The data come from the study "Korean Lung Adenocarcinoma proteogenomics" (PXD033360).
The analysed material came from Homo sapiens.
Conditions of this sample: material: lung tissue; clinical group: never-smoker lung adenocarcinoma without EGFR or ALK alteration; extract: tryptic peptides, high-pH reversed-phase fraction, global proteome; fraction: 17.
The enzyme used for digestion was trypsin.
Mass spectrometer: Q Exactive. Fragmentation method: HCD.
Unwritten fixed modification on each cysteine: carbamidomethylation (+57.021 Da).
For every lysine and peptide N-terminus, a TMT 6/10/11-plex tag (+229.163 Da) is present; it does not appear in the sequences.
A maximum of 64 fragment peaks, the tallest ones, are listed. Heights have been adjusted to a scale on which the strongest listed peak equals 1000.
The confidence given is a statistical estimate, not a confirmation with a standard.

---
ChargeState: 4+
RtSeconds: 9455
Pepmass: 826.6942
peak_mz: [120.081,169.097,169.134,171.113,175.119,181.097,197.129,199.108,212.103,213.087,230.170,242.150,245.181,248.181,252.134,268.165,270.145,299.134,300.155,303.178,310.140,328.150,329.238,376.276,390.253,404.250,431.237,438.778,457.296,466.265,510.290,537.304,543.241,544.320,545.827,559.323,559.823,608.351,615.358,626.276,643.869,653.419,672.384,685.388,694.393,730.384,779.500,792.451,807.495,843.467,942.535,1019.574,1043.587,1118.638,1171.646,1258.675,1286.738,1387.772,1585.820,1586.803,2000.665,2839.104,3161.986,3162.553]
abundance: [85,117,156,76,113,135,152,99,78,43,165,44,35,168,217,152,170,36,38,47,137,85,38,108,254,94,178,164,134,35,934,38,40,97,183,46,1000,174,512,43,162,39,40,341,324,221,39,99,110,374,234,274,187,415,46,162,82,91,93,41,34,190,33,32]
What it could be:
#1 VQPVM(ox)APDVPATPVAPTESQTVLDALQQR 99%
PTMs: oxidation on M5 | Chemical formula: C141[13C]4H240N37[15N]O47S | Source protein: Coiled-coil and C2 domain-containing protein 1B (CC2D1B, Q5T0F9) | Location: 363-391 | Protein's organism: Homo sapiens
Peak labels: 175.119: y1 | 230.170: intact tag | 252.134: int(PAT-H2O) | 268.165: int(VPA) | 270.145: int(PAT) | 300.155: int(LDA) | 303.178: y2 | 310.140: int(PTE-H2O) | 328.150: int(PTE) | 329.238: b1 | 431.237: y3 | 457.296: b2 | 466.265: int(PATPV) | 537.304: int(PATPVA) | 543.241: int(PTESQ) | 544.320: y4 | 615.358: y5 | 653.419: b4 | 730.384: y6 | 807.495: b6-CH4SO | 843.467: y7 | 942.535: y8 | 1019.574: b8-CH4SO | 1043.587: y9 | 1118.638: b9-CH4SO | 1171.646: y10 | 1258.675: y11 | 1286.738: b11-CH4SO | 1387.772: b12-CH4SO | 1585.820: y14